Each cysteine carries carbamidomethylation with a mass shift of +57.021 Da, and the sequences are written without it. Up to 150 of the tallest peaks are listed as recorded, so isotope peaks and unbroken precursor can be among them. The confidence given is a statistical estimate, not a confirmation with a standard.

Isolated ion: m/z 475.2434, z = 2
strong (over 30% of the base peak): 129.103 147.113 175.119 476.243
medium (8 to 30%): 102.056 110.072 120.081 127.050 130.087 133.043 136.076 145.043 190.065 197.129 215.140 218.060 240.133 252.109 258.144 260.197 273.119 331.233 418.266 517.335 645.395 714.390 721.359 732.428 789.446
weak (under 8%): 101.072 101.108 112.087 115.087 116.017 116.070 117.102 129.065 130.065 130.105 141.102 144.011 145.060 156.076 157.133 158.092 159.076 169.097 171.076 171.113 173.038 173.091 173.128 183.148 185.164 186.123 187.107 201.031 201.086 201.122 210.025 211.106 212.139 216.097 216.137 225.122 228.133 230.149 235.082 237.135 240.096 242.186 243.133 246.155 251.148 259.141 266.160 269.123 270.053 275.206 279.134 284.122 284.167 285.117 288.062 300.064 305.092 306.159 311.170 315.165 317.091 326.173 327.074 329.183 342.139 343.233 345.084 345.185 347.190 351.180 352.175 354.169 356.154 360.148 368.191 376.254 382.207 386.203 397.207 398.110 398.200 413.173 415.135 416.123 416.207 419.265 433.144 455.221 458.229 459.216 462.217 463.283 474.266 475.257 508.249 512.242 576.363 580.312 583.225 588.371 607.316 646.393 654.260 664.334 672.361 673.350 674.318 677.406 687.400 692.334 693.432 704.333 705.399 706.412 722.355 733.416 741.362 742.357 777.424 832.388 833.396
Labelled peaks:
147.113 → y1 +K
260.197 → y2 +L
331.233 → y3 +A
418.266 → y4 +S
517.335 → y5 +V
588.371 → y6 +A
645.395 → y7 +G
732.428 → y8 +S
789.446 → y9 +G
218.060 → b2 +CG
305.092 → b3 +S
129.103 → y1-H2O
130.087 → y1-NH3
242.186 → y2-H2O
415.135 → b5-H2O
133.043 → a1
190.065 → a2
216.097 → int(SGA)
228.133 → int(GAV)
240.133 → int(AVS-H2O)
258.144 → int(AVS)
273.119 → int(GSGA)
315.165 → int(SGAV)
329.183 → int(AVSA)
101.108 → imm(K)
130.105 → y1-H2O iso1
419.265 → y4 iso1
646.393 → y7 iso1
Proposed peptide: CGSGAVSALK
Confidence in the match: 99%
Other possibilities: none in contention
PTMs: only the fixed ones; Formula: C38H68N12O14S; Calculated mass: 948.4699 Da; Error: +2.5 ppm; Share of listed intensity explained: 38%; From protein: Saccharopine dehydrogenase [NAD(+), L-lysine-forming] (lys-4, Q7SFX6); Protein positions: 202-211; Precursor neutral mass: 948.472 Da; Order not fixed by the main ion series: none

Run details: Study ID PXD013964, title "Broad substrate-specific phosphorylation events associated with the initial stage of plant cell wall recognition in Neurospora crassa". This sample is of Neurospora crassa origin. Sample details: strain: FGSC 2489; genotype: wild type; medium: Vogel's salts, pre-grown on 2% sucrose; treatment: D-galacturonic acid + L-rhamnose; dose: 1 mM each; time: 2 minute. Protease for the digest: trypsin. The measurements were made on Q Exactive.